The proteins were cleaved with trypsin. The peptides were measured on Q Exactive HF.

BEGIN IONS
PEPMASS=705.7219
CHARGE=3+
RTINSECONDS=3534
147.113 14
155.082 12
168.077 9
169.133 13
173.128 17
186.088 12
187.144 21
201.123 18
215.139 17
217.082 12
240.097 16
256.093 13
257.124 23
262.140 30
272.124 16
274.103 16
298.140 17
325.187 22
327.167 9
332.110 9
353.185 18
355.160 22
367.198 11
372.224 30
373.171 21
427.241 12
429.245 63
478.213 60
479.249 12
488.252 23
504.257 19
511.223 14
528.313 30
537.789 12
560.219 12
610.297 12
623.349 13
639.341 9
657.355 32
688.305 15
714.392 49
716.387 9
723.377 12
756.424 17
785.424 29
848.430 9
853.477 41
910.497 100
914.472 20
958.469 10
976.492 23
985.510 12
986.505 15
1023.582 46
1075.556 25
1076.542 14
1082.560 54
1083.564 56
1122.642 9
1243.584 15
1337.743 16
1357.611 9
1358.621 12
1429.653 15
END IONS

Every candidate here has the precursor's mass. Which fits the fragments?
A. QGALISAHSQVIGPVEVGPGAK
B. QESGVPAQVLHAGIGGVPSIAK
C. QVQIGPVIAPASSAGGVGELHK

Option A. Compare the matched b and y ions: 14 for A, 1 for B and 2 for C.

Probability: 0.99
Ion assignments:
147.11	y1
155.08	GP internal
168.08	b2-H2O
186.09	b2
201.12	y2-NH3
240.10	b3-NH3
257.12	b3
353.19	b4-NH3
372.22	y4
427.24	y9^2
429.25	y5
488.25	b10-H2O^2
528.31	y6
537.79	b11-H2O^2
623.35	b7-H2O
639.34	y7-H2O
657.36	y7
756.42	y8
785.42	b16-H2O^2
848.43	b9-NH3
853.48	y9
910.50	y10
976.49	b10-NH3
1023.58	y11
1075.56	b11-NH3
1122.64	y12
1337.74	y14
Likely also present: VGDTVTLADC(+57.02)PAEAPLHGYK [z=3] - b3 272.12, y3 367.20, b4 373.17, y4 504.26, y6 714.39, y8 914.47, y9 985.51, y10 1082.56, y12 1357.61